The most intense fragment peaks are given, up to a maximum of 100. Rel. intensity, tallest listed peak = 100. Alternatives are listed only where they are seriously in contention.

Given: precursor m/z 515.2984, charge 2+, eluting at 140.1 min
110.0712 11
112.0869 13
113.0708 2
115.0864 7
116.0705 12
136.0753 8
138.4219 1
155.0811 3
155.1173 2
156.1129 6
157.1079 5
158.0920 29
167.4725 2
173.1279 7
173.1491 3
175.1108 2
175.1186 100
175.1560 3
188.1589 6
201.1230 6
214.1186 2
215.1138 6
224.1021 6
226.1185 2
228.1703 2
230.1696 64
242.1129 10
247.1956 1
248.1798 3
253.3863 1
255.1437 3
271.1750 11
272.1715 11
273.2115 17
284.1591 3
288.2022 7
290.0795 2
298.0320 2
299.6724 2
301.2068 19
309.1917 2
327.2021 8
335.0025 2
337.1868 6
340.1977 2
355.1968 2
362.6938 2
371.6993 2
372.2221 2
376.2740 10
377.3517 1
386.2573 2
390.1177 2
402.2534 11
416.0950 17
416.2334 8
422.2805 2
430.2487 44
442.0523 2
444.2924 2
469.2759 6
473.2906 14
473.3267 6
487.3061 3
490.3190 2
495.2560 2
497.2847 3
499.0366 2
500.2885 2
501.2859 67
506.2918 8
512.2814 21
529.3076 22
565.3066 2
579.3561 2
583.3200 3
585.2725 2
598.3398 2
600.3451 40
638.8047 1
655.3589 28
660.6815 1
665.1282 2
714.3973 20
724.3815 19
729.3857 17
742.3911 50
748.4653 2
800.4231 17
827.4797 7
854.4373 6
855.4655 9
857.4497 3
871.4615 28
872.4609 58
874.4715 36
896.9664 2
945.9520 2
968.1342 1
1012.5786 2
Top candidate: [+229.1629]-AEAPGSLR (firm)
Mods: a TMT 6/10/11-plex tag on the N-terminus
Chemical formula: C41[13C]4H77N12[15N]O14
Calculated mass: 1028.5817 Da
Precursor mass error: +0.5 ppm
Share of listed intensity explained: 63%
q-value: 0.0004
Source protein: Nucleoside diphosphate kinase (CHLRE_12g558700v5, A8JGW5)
Protein's organism: Chlamydomonas reinhardtii
Order not fixed by the main ion series: none
Peak annotations:
immonium R-NH3	112.0869
internal-PG	155.0811
y_1-H2O	157.1079
y_1-NH3	158.0920
internal-SL-CO	173.1279
y_1	175.1186
internal-SL	201.1230
internal-PGS-H2O	224.1021
internal-APG	226.1185
intact tag	230.1696
internal-PGS	242.1129
y_2-NH3	271.1750
a_1	273.2115
y_2	288.2022
b_1	301.2068
internal-PGSL	355.1968
a_2	402.2534
b_2	430.2487
a_3	473.2906
b_3	501.2859
prec-H2O²⁺	506.2918
y_5-NH3	512.2814
y_5	529.3076
y_6-NH3	583.3200
b_4	598.3398
y_6	600.3451
b_5	655.3589
a_6	714.3973
b_6-H2O	724.3815
y_7	729.3857
b_6	742.3911

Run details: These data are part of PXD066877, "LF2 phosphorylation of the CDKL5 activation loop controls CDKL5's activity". Source species: Chlamydomonas reinhardtii. Experimental condition: method: TMT 6-plex, Q Exactive Plus. Protease used: trypsin. The method of fragmentation was HCD.